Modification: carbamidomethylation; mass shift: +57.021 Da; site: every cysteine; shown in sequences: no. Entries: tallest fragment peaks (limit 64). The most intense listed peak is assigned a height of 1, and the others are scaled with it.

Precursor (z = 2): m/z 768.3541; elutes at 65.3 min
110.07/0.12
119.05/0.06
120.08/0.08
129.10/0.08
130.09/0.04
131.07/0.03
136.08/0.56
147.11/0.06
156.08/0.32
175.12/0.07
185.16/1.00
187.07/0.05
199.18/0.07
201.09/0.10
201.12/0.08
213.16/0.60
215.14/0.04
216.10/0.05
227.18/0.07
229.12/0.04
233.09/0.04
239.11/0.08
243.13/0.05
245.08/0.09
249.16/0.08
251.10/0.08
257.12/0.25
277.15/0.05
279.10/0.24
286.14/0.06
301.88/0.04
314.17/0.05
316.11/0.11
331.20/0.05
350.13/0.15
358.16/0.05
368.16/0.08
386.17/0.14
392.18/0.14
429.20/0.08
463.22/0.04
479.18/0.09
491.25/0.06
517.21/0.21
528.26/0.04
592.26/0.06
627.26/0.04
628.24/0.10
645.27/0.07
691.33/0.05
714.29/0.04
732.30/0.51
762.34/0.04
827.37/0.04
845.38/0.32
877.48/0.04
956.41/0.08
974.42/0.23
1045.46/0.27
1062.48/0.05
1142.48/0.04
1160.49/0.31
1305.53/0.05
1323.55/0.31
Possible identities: {"VLYDAELSQMQ[Deamidated]TH": 0.99}
Mods: deamidation on Q11 | Monoisotopic mass: 1534.6974 Da | Error: -2.4 ppm | Share of listed intensity explained: 86% | Bond coverage: 11 of 12 | Protein match: Keratin, type II cytoskeletal 4 (KRT4, P19013) | Observed mass: 1534.694 Da
Annotation: 110.07 = Imm-H | 136.08 = Imm-Y | 156.08 = y1 | 185.16 = a2 | 187.07 = internal DA | 201.09 = internal AE | 201.12 = internal LS | 213.16 = b2 | 215.14 = internal EL-CO | 216.10 = internal SQ | 239.11 = y2-H2O | 243.13 = internal EL | 249.16 = internal LY-CO | 251.10 = internal YD-CO | 257.12 = y2 | 277.15 = internal LY | 279.10 = internal YD | 314.17 = internal AEL | 316.11 = internal DAE | 350.13 = internal YDA | 368.16 = y3-H2O | 386.17 = y3 | 392.18 = internal LYD | 429.20 = internal DAEL | 463.22 = internal LYDA | 479.18 = internal YDAE | 491.25 = b4 | 517.21 = y4 | 627.26 = y5-H2O | 628.24 = y5-NH3 | 645.27 = y5 | 691.33 = b6 | 714.29 = y6-H2O | 732.30 = y6 | 827.37 = y7-H2O | 845.38 = y7 | 956.41 = y8-H2O | 974.42 = y8 | 1045.46 = y9 | 1142.48 = y10-H2O | 1160.49 = y10 | 1305.53 = y11-H2O | 1323.55 = y11

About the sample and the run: Species sampled: Homo sapiens. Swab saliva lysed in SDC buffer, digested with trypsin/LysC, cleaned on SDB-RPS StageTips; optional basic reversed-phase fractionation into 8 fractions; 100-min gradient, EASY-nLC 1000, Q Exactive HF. Sample details: material: saliva; clinical group: healthy; fraction: 6. Fragmentation technique: HCD.